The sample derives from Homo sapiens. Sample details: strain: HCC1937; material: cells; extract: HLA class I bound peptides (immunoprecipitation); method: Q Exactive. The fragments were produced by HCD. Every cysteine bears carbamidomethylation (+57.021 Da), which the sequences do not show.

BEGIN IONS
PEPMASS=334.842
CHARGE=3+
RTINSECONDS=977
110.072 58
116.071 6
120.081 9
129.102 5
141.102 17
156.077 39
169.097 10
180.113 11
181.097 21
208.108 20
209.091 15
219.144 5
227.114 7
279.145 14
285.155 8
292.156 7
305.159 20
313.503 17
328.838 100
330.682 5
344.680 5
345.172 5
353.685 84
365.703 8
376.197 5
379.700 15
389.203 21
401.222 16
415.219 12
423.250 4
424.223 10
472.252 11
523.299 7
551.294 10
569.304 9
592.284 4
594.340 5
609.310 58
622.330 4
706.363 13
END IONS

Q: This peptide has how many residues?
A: The peptide has 9 residues.

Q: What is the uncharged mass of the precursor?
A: 1001.504 Da = 3 × (m/z − 1.00728).

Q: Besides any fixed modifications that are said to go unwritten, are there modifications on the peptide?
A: No reportable modification.

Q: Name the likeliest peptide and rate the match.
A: QPAPPREAH (very strong)

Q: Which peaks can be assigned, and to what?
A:
156.077  y1
227.114  y2
609.310  y5
305.159  y5²⁺
706.363  y6
353.685  y6²⁺
389.203  y7²⁺
292.156  y8³⁺
424.223  b8²⁺
592.284  y5-NH3
344.680  y6-H2O²⁺
345.172  y6-NH3²⁺
208.108  b2-H2O
209.091  b2-NH3
279.145  b3-H2O
376.197  b4-H2O
379.700  b7-H2O²⁺
415.219  b8-H2O²⁺
328.838  precursor-H2O³⁺
141.102  internal-PA-CO
169.097  internal-PA
551.294  internal-PPREA
110.072  immonium H